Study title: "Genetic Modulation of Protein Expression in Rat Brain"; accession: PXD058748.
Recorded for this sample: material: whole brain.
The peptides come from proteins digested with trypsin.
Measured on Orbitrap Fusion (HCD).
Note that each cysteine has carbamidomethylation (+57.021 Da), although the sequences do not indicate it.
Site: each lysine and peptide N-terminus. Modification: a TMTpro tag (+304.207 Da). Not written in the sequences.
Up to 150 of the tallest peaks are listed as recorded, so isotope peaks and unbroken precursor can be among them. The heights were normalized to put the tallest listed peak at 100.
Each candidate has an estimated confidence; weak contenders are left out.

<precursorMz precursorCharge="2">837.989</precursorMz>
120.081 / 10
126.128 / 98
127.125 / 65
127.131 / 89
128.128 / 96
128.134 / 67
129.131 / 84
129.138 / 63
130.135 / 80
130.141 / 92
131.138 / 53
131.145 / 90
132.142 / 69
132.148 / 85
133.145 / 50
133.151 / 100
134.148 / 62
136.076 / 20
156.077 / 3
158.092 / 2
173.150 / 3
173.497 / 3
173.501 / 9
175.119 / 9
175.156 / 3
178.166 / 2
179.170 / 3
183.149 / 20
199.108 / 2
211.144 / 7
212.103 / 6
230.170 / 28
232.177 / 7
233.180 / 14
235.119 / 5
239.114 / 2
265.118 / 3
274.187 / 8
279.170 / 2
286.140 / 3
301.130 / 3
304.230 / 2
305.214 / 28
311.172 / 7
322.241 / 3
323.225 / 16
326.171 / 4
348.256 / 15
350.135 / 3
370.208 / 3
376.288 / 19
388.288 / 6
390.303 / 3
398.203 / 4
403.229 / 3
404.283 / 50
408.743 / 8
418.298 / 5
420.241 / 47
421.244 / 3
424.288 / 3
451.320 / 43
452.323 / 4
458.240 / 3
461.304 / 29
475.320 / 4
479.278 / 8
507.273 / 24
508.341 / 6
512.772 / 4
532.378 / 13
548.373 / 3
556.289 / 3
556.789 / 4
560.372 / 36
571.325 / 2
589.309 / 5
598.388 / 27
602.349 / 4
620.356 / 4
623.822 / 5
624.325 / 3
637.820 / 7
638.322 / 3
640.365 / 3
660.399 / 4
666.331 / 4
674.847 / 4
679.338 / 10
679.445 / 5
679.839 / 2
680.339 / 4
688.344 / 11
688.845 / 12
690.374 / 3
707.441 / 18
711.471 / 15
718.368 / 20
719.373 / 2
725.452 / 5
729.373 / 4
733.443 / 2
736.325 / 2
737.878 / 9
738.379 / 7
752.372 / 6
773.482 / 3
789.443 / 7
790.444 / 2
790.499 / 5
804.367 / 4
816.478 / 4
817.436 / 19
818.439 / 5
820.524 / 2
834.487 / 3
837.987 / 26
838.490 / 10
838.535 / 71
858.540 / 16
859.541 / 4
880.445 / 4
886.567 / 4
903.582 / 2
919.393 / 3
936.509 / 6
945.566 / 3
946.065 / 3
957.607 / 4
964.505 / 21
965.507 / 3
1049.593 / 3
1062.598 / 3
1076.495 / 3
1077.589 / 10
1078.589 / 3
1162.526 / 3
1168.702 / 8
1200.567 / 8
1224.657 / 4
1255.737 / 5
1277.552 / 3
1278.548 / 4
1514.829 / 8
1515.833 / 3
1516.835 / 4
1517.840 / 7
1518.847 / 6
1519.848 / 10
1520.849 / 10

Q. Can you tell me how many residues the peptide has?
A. The peptide is 9 residues long.

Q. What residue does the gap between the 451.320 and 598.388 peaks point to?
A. A residue mass of 147.068, that of phenylalanine (F), matches the observed gap of 147.068.

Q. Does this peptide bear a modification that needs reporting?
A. Modifications to report: none.

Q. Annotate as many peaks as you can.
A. 120.081 is immonium F, 126.128 is reporter, 127.125 is reporter, 127.131 is reporter, 128.128 is reporter, 128.134 is reporter, 129.131 is reporter, 129.138 is reporter, 130.135 is reporter, 130.141 is reporter, 131.138 is reporter, 131.145 is reporter, 132.142 is reporter, 132.148 is reporter, 133.145 is reporter, 133.151 is reporter, 134.148 is reporter, 305.214 is whole tag, 311.172 is int PNV, 398.203 is int SPNV, 420.241 is b1, 421.244 is b1 M+1, 451.320 is y1, 452.323 is y1 M+1, 458.240 is int PNVF, 479.278 is a2, 507.273 is b2, 571.325 is int PNVFL, 598.388 is y2, 690.374 is a4, 711.471 is y3, 718.368 is b4, 719.373 is b4 M+1, 789.443 is a5, 790.444 is a5 M+1, 817.436 is b5, 818.439 is b5 M+1, 837.987 is prec^2, 838.490 is prec^2 M+1, 858.540 is y4, 859.541 is y4 M+1, 936.509 is a6, 957.607 is y5, 964.505 is b6, 965.507 is b6 M+1, 1049.593 is a7, 1077.589 is b7, 1078.589 is b7 M+1, 1168.702 is y7, 1224.657 is b8, 1255.737 is y8

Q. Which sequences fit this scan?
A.
1. DSPNVFLFK: 99%

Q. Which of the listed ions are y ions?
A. y1, y2, y3, y4, y5, y7 and y8.

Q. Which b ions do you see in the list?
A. b1, b2, b4, b5, b6, b7 and b8.

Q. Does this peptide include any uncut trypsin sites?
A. No.